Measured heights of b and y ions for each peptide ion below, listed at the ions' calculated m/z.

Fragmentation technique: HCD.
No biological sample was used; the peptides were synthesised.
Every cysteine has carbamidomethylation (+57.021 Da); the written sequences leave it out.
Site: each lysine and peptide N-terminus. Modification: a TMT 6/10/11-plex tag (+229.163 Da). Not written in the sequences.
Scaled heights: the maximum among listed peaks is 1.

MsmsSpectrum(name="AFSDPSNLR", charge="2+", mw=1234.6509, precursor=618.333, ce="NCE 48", mass=[175.119,288.203,301.207,402.246,448.276,489.278,535.308,586.331,650.335,834.419], relInt=[0.570,0.110,0.430,0.050,0.200,0.040,0.140,1.000,0.590,0.020], ion=["y_1","y_2","b_1","y_3","b_2","y_4","b_3","y_5","b_4","b_6"])

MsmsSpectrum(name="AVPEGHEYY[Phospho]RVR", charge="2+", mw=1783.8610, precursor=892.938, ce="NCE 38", mass=[175.119,274.187,301.207,400.276,475.251,556.782,580.256,626.371,673.318,683.393,693.304,742.838,756.348,805.882,820.451,836.381,949.494,965.424,1159.504,1385.600,1484.668], relInt=[0.110,0.040,1.000,0.850,0.020,0.030,0.060,0.090,0.030,0.030,0.220,0.060,0.050,0.020,0.030,0.080,0.030,0.020,0.050,0.070,0.020], ion=["y_1","y_2","b_1","b_2","b_7 2+","b_8 2+","y_8 2+","b_4","y_4","b_5","y_10 2+","y_11 2+","b_10 2+","b_11 2+","b_6","y_5","b_7","y_6","y_8","y_10","y_11"])

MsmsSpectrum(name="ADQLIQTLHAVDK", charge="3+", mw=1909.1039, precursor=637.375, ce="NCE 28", mass=[376.276,399.737,416.234,456.279,491.303,506.803,544.293,590.371,625.359,657.377,660.877,661.408,710.411,767.925,770.461,798.467,898.520,999.567,1112.651], relInt=[0.490,0.679,0.057,0.076,0.396,0.094,0.076,0.623,0.660,0.264,0.623,1.000,0.226,0.113,0.321,0.472,0.113,0.170,0.302], ion=["y_1","y_5 2+","b_2","y_6 2+","y_2","y_7 2+","b_3","y_3","b_9 2+","b_4","b_10 2+","y_4","b_11 2+","b_12 2+","b_5","y_5","b_6","b_7","b_8"])

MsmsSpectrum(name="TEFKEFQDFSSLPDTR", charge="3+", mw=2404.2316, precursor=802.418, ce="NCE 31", mass=[175.119,276.167,331.218,460.260,482.797,488.246,547.318,620.853,684.882,688.362,742.395,775.394,815.930,859.445,902.962,922.463,959.504,973.497,1037.490,1038.018,1065.543,1116.067,1165.548,1312.617], relInt=[0.040,1.000,0.020,0.030,0.020,0.030,0.060,0.040,0.060,0.010,0.280,0.020,0.050,0.060,0.100,0.090,0.110,0.020,0.030,0.010,0.430,0.020,0.010,0.010], ion=["y_1","y_2","b_1","b_2","b_4 2+","y_4","b_5 2+","b_6 2+","b_7 2+","y_6","b_8 2+","y_7","b_9 2+","b_10 2+","b_11 2+","y_8","b_12 2+","y_14 2+","y_9","y_15 2+","b_14 2+","b_15 2+","y_10","y_11"])

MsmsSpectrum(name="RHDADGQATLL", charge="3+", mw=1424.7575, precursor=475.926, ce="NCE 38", mass=[132.102,245.186,319.682,355.201,386.271,412.714,441.225,505.254,523.330,540.773,591.297,638.357,647.839,824.421,881.443,1009.501,1080.538], relInt=[0.200,0.100,0.170,0.040,0.020,0.530,0.250,1.000,0.010,0.460,0.160,0.030,0.020,0.030,0.030,0.030,0.010], ion=["y_1","y_2","b_3 2+","b_4 2+","b_1","b_5 2+","b_6 2+","b_7 2+","b_2","b_8 2+","b_9 2+","b_3","b_10 2+","b_5","b_6","b_7","b_8"])

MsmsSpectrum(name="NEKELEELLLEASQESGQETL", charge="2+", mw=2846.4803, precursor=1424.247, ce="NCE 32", mass=[473.256,547.272,634.304,763.347,830.514,835.492,891.405,900.014,935.532,959.556,978.437,979.048,1043.078,1049.475,1072.640,1107.599,1151.115,1179.626,1188.123,1201.683,1243.655,1308.176,1330.725,1358.700,1443.810,1556.894,1669.978,1799.020], relInt=[0.131,0.071,0.152,0.192,0.131,0.525,0.081,1.000,0.575,0.273,0.091,0.222,0.212,0.121,0.162,0.404,0.152,0.111,0.111,0.263,0.242,0.152,0.333,0.131,0.212,0.303,0.202,0.071], ion=["b_2","y_5","y_6","y_7","b_3","b_10 2+","y_8","b_11 2+","b_12 2+","b_4","y_9","b_13 2+","b_14 2+","y_10","b_5","b_15 2+","b_16 2+","b_17 2+","y_19 2+","b_6","b_18 2+","b_19 2+","b_7","b_20 2+","b_8","b_9","b_10","b_11"])

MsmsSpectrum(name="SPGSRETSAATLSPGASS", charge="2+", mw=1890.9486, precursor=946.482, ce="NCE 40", mass=[106.050,193.082,264.119,317.202,321.140,418.193,471.276,505.225,551.788,558.308,587.307,637.831,694.373,714.410,737.889,786.415,788.384,814.926,843.452,850.444,893.960,1031.532,1102.569,1173.606,1274.654,1387.738,1474.770,1575.761], relInt=[0.030,0.210,0.050,0.660,0.040,1.000,0.040,0.130,0.130,0.060,0.340,0.910,0.420,0.050,0.510,0.050,0.010,0.250,0.040,0.050,0.020,0.030,0.050,0.070,0.150,0.050,0.060,0.040], ion=["y_1","y_2","y_3","b_1","y_4","y_5","b_3","y_6","b_9 2+","b_4","b_10 2+","b_11 2+","b_12 2+","b_5","b_13 2+","b_14 2+","y_17 2+","b_15 2+","b_6","b_16 2+","b_17 2+","b_8","b_9","b_10","b_11","b_12","b_13","y_17"])

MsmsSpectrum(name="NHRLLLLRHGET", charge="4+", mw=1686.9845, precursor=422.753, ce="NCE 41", mass=[120.066,213.129,241.140,250.824,288.519,319.190,344.213,375.732,415.942,432.274,461.628,480.635,481.272,488.816,523.649,545.358,599.290,623.409,712.374,863.541,976.625], relInt=[1.000,0.036,0.107,0.083,0.083,0.833,0.464,0.381,0.738,0.881,0.167,0.179,0.226,0.929,0.071,0.476,0.048,0.214,0.048,0.071,0.048], ion=["y_1","b_3 3+","b_2 2+","b_4 3+","b_5 3+","b_3 2+","b_1","b_4 2+","b_8 3+","b_5 2+","b_9 3+","b_10 3+","b_2","b_6 2+","b_11 3+","b_7 2+","y_5","b_8 2+","y_6","b_5","b_6"])

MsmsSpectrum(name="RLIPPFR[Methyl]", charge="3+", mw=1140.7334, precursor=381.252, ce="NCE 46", mass=[189.135,193.639,217.132,250.181,265.658,306.723,336.203,355.250,386.271,403.776,433.256,499.355,530.309,612.439,643.393,756.477], relInt=[0.580,1.000,0.490,0.150,0.010,0.180,0.070,0.030,0.240,0.010,0.270,0.060,0.190,0.020,0.020,0.010], ion=["y_1","b_1 2+","y_3 2+","b_2 2+","y_4 2+","b_3 2+","y_2","b_4 2+","b_1","b_5 2+","y_3","b_2","y_4","b_3","y_5","y_6"])

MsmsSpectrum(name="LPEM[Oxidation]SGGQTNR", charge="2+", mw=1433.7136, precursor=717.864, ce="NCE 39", mass=[175.119,289.162,343.254,390.210,440.307,546.741,569.350,575.290,632.311,716.385,719.343,866.378,917.460,995.421,1092.474], relInt=[0.150,0.050,1.000,0.020,0.020,0.030,0.090,0.020,0.110,0.020,0.090,0.020,0.010,0.010,0.080], ion=["y_1","y_2","b_1","y_3","b_2","y_10 2+","b_3","y_5","y_6","b_4","y_7","y_8","b_7","y_9","y_10"])

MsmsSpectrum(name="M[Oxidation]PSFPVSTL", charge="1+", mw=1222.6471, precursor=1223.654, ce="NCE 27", mass=[320.182,377.206,474.258,516.303,561.290,663.371,708.359,805.412,847.456,904.480,991.512,1092.560], relInt=[0.010,0.630,0.020,0.310,0.160,0.090,1.000,0.020,0.700,0.280,0.130,0.150], ion=["y_3","b_1","b_2","y_5","b_3","y_6","b_4","b_5","y_8","b_6","b_7","b_8"])

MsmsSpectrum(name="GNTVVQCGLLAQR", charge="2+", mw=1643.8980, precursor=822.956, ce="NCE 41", mass=[175.119,287.192,303.178,374.215,401.235,487.299,502.282,572.319,601.351,657.404,700.419,817.435,828.478,945.493,988.508,1044.562,1045.530,1143.630,1158.614,1271.698], relInt=[1.000,0.290,0.090,0.160,0.340,0.110,0.820,0.100,0.950,0.140,0.560,0.110,0.210,0.120,0.070,0.110,0.280,0.060,0.080,0.030], ion=["y_1","b_1","y_2","y_3","b_2","y_4","b_3","y_10 2+","b_4","y_6","b_5","y_7","b_6","y_8","b_7","y_9","b_8","y_10","b_9","b_10"])

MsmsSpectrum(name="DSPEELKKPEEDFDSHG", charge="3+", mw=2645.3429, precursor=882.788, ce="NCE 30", mass=[213.098,300.130,345.197,415.157,432.229,562.226,629.358,658.325,677.253,787.367,806.295,807.987,873.957,900.451,921.035,930.499,985.556,995.020,1032.391,1043.070,1059.541,1108.068,1116.604,1151.584,1174.117,1217.633,1257.709,1389.648], relInt=[1.000,0.737,0.825,0.158,0.368,0.404,0.228,0.193,0.140,0.298,0.070,0.702,0.123,0.088,0.158,0.158,0.140,0.053,0.316,0.474,0.035,0.070,0.088,0.175,0.527,0.193,0.053,0.053], ion=["y_2","y_3","b_1","y_4","b_2","y_5","b_7 2+","b_4","y_6","b_5","y_7","b_8 2+","y_11 2+","b_6","b_10 2+","y_12 2+","b_11 2+","y_13 2+","y_9","b_12 2+","y_14 2+","y_15 2+","b_13 2+","y_16 2+","b_14 2+","b_15 2+","b_7","y_10"])

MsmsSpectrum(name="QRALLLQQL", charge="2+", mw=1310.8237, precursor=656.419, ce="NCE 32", mass=[132.102,260.160,349.729,358.229,388.219,406.271,462.813,501.303,514.330,526.843,585.367,590.872,698.451,811.535,924.619,954.609,1052.678], relInt=[0.040,0.200,0.040,0.030,0.060,0.140,0.230,0.020,0.030,0.800,0.020,1.000,0.050,0.090,0.140,0.020,0.170], ion=["y_1","y_2","b_4 2+","b_1","y_3","b_5 2+","b_6 2+","y_4","b_2","b_7 2+","b_3","b_8 2+","b_4","b_5","b_6","y_8","b_7"])